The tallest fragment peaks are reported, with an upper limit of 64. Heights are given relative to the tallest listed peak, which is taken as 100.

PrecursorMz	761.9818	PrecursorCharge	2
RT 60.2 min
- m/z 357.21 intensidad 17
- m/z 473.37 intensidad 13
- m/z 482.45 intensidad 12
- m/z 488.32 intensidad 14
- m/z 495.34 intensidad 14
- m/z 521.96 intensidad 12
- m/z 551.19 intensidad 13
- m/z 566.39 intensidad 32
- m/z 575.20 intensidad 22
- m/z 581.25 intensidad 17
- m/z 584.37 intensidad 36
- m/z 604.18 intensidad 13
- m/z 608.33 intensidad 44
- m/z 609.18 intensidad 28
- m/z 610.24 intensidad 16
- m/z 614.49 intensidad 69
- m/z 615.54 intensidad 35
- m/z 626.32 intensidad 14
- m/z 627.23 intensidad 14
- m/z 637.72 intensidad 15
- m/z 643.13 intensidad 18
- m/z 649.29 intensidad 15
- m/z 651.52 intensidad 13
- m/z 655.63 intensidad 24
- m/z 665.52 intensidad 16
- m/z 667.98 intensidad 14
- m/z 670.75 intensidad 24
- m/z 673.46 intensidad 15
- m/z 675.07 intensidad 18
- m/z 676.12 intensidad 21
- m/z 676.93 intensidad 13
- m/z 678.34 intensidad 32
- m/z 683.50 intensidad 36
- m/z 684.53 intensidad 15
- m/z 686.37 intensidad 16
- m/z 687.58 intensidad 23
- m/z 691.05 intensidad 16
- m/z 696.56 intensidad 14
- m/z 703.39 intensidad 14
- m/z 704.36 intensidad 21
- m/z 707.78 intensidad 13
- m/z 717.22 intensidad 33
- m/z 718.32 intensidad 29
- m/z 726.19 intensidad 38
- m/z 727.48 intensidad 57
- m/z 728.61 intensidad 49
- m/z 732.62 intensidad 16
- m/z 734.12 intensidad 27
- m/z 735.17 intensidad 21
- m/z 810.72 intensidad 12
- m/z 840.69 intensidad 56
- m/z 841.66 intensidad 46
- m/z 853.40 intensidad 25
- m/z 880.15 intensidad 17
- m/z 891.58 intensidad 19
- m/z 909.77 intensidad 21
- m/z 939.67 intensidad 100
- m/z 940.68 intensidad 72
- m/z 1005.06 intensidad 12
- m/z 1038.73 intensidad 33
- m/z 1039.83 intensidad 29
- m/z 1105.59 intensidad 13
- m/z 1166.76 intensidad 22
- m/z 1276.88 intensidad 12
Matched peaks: y9 939.67 | y9 iso1 940.68 | y6 614.49 | y7 727.48 | y8 840.69 | b6 584.37 | b7 683.50 | y6 iso1 615.54 | y10 1038.73 | b6-H2O 566.39 | y11 1166.76 | b9 909.77 | b9-H2O 891.58 | b4 357.21 | b7-H2O 665.52 | b7 iso1 684.53
Suggested sequence: VASVQVVIIPVGITK 0.99
Mods: none
Calculated monoisotopic mass: 1521.9494 Da
Precursor error: -0.2 ppm
Share of listed intensity explained: 40%
Bond coverage: 6 of 14
From protein: proline--tRNA ligase (TCDM_05295, V5AZ66)
Location: 587-601
Protein's organism: Trypanosoma cruzi
Stretches of unproven order: V1-V4, P10-K15

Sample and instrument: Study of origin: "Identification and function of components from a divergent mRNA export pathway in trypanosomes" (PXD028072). Species sampled: Trypanosoma cruzi Dm28c. Recorded for this sample: strain: Dm28c; genotype: wild type. The sample was digested using trypsin. Acquisition instrument: LTQ Orbitrap XL ETD. Low-resolution MS/MS; allow 0.5 m/z on fragment masses.